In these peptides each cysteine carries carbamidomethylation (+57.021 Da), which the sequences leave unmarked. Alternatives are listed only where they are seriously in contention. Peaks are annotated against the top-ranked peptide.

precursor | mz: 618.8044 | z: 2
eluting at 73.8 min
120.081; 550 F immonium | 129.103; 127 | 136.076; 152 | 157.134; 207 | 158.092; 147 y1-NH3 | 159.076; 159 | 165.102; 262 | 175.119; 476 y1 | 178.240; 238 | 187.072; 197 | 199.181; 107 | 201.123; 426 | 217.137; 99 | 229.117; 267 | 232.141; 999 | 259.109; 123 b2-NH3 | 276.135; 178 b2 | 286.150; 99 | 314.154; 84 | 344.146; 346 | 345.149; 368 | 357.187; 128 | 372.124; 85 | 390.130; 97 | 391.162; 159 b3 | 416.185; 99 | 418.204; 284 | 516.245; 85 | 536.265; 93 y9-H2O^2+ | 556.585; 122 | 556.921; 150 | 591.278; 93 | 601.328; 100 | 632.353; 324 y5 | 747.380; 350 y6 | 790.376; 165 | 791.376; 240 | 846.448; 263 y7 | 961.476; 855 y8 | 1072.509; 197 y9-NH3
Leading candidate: FQDVDTGWLR
Match confidence: high
Mods: none | Intensity explained: 39% | Bonds covered: 5 of 9 | Measured neutral mass: 1235.594 Da

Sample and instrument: The analysed material came from Moorella thermoacetica ATCC 39073. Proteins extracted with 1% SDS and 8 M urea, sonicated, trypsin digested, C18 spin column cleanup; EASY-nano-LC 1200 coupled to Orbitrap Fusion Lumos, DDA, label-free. Sample conditions: strain: ATCC 39073. Peptides were produced with trypsin as the protease. The mass spectrometer used was Orbitrap Fusion Lumos, with HCD as the fragmentation method.